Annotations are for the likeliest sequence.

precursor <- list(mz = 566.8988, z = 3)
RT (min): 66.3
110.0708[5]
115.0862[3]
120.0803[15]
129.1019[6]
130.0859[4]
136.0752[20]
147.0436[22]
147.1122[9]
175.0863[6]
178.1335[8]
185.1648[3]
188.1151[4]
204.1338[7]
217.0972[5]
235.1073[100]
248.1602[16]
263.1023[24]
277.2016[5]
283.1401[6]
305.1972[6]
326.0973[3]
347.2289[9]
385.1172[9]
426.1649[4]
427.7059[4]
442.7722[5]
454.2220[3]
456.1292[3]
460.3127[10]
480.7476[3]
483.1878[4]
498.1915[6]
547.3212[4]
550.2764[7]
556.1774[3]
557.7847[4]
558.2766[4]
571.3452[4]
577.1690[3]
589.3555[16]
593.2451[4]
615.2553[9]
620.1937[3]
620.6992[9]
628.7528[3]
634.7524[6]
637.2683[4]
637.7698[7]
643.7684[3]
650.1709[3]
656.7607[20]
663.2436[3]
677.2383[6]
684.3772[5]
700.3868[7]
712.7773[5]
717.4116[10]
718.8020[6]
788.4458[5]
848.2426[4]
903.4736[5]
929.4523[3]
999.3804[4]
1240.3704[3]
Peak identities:
| m/z | ion |
|---|---|
| 120.0803 | F immonium |
| 129.1019 | y1-18 |
| 130.0859 | y1-17 |
| 136.0752 | Y immonium |
| 147.1122 | y1 |
| 235.1073 | a2 |
| 248.1602 | y2 |
| 263.1023 | b2 |
| 347.2289 | y3 |
| 426.1649 | b3 |
| 460.3127 | y4 |
| 483.1878 | b4 |
| 571.3452 | y5-18 |
| 589.3555 | y5 |
| 628.7528 | y11-17^2 |
| 637.2683 | y11^2 |
| 700.3868 | y6-17 |
| 717.4116 | y6 |
| 718.8020 | y12^2 |
| 788.4458 | y7 |
Top candidate: DFYGPYDAQELVTK and an iron(III) ion in place of three protons (+52.911 Da), position not fixed by the fragments (very likely)
Observed mass: 1697.675 Da

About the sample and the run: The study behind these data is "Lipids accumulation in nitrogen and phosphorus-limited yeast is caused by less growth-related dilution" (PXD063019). Organisms in this study: Yarrowia lipolytica and Rhodotorula toruloides. Sample conditions: strain: IFO0880; material: cells; method: label-free data-dependent acquisition, Orbitrap Fusion Lumos. The proteins underwent trypsin digestion. Fragmentation type: HCD.